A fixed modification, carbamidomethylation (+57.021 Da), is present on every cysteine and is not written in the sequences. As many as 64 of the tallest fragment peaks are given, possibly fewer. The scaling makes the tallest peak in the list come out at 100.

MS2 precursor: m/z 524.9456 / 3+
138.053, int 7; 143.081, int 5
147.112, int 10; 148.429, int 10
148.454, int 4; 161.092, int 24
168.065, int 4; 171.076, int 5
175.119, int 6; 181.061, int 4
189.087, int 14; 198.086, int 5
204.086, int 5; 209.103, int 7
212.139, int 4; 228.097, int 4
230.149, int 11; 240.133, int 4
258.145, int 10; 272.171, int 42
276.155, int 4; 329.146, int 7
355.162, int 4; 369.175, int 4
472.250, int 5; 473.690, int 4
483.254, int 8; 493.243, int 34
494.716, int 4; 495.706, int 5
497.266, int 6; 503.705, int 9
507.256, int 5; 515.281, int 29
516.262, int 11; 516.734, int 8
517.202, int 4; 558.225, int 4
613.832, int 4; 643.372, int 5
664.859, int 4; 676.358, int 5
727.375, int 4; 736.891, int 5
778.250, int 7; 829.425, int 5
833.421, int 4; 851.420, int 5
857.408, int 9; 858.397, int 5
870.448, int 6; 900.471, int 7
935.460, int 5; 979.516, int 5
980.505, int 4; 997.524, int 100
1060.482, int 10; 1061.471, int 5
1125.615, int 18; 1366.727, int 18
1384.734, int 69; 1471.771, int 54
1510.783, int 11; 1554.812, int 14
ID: TSGTTKPAGEKPAAEK
Confidence: firm
Modified residues: none
Intensity explained: 61%
Precursor neutral mass: 1571.815 Da
Annotation: 143.081 [int AA]; 147.112 [y1]; 161.092 [a2]; 171.076 [b2-H2O]; 189.087 [b2]; 212.139 [int TK-H2O]; 228.097 [b3-H2O]; 230.149 [int TK]; 240.133 [int PAA]; 258.145 [y5^2]; 276.155 [y2]; 329.146 [b4-H2O]; 355.162 [int PAGE]; 369.175 [int PAAE]; 483.254 [int PAGEK]; 497.266 [y5-H2O]; 515.281 [y5]; 613.832 [b13^2]; 643.372 [y6]; 727.375 [b8-NH3]; 829.425 [y8]; 900.471 [y9]; 979.516 [y10-H2O]; 980.505 [y10-NH3]; 997.524 [y10]; 1125.615 [y11]; 1366.727 [y14-H2O]; 1384.734 [y14]; 1471.771 [y15]

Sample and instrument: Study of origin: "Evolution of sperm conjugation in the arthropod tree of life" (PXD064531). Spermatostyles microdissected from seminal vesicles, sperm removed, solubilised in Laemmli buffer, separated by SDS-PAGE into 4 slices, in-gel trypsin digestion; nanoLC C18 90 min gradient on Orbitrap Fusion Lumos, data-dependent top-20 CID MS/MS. Experimental condition: organism: Cuerna striata; material: spermatostyles (pooled from several males); extract: SDS-PAGE gel slice, in-gel tryptic digest; fraction: gel slice 3. Peptides were generated by digestion with trypsin. Acquired on Orbitrap Fusion Lumos.